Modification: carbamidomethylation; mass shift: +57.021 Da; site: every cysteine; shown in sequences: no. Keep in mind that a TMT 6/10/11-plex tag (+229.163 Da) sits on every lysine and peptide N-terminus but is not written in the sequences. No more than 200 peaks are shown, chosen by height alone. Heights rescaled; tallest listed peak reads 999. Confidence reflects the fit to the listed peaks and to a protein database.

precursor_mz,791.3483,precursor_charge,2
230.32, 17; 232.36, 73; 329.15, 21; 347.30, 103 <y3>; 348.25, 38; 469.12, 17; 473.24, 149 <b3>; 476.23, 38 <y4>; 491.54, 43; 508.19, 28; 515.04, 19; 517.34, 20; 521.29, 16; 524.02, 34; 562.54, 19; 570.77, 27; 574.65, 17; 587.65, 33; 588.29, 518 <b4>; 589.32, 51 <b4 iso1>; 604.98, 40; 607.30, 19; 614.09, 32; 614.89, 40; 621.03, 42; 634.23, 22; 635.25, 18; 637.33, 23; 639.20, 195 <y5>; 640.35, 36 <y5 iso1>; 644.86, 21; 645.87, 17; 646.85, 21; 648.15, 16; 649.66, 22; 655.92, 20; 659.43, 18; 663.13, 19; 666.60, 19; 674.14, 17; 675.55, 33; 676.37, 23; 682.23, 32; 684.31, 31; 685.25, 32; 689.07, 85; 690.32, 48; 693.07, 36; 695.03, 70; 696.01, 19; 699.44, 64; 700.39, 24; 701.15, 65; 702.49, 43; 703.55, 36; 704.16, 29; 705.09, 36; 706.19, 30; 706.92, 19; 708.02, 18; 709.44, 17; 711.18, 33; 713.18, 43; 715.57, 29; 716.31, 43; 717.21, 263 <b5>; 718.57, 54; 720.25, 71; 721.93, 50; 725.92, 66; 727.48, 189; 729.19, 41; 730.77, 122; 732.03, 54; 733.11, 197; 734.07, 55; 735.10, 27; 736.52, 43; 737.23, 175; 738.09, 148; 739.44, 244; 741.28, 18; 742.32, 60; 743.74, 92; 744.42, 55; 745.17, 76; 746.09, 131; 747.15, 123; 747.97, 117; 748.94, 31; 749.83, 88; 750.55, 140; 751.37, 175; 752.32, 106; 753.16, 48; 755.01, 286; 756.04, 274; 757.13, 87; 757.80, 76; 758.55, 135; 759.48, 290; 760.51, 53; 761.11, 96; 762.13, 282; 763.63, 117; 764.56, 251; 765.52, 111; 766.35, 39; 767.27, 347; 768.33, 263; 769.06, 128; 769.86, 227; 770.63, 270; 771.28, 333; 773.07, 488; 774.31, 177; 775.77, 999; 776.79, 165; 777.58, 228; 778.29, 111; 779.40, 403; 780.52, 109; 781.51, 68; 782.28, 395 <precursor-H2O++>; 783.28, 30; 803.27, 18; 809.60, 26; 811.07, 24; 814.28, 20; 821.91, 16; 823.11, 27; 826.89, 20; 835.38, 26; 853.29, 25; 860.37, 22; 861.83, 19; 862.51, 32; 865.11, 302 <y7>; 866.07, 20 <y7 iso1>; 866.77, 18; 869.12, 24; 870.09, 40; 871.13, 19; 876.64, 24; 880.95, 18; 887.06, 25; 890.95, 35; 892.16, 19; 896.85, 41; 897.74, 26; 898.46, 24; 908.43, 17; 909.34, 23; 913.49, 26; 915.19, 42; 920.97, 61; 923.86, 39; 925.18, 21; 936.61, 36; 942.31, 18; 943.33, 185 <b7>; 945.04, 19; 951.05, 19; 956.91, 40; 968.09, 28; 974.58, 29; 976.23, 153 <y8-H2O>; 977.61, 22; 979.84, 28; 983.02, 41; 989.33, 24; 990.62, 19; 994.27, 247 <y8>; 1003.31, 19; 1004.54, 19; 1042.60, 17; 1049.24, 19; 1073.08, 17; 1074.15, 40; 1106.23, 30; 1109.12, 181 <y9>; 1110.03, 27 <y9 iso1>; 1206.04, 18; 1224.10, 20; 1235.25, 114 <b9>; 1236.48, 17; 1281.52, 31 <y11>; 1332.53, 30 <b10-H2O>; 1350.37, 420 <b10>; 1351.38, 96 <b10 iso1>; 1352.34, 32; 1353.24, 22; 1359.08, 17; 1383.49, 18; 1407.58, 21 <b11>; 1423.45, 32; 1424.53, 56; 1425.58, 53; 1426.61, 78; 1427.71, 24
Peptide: AGDDEPEYEDGR - 99%
Chemical formula: C62[13C]4H97N16[15N]O28
Mass error: +1.7 ppm
Explained intensity: 22%
Bond coverage: 9 of 11
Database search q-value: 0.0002
Protein: DNA (cytosine-5)-methyltransferase 3A (DNMT3A, Q9Y6K1)
Residues: 277-288
Organism: Homo sapiens
Measured neutral mass: 1580.682 Da
Order not shown by the fragments: G2-D3, P6-E7

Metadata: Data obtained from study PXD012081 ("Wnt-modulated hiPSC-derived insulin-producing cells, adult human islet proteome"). In terms of species, the sample is from Homo sapiens. The digest was prepared with trypsin. Instrument = Orbitrap Fusion; fragmentation = CID. The fragment scans are low resolution (about ±0.5 m/z).